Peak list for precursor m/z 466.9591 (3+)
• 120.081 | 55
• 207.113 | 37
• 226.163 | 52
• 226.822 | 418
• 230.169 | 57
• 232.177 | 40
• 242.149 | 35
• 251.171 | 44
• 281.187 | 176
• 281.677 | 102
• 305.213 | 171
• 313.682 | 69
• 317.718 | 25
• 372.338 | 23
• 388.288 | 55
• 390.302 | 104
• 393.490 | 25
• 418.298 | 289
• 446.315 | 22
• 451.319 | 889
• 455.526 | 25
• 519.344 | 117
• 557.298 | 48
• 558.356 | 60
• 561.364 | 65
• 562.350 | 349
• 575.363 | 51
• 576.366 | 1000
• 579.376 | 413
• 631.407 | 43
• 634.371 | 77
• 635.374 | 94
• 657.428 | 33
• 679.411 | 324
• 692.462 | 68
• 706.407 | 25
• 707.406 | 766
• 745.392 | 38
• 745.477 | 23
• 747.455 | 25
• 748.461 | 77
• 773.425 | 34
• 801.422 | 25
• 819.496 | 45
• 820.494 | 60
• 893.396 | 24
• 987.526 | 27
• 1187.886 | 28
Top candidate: [TMTpro]-ITGMLQK[TMTpro] - 98%
Error: -0.5 ppm | Bonds covered: 6 of 6 | Measured neutral mass: 1397.855 Da | Residues the ladder does not order: none
Peak assignments: y(1)++ at 226.163, LQ internal at 242.149, y(2)-NH3++ at 281.677, cleaved tag at 305.213, a(1) at 390.302, b(1) at 418.298, y(1) at 451.319, b(2) at 519.344, b(3)-H2O at 558.356, y(2)-H2O at 561.364, y(2)-NH3 at 562.350, b(3) at 576.366, y(2) at 579.376, a(4) at 679.411, y(3) at 692.462, b(4) at 707.406, b(5) at 820.494

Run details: Digestion protease: trypsin. MS instrument: Orbitrap Fusion Lumos.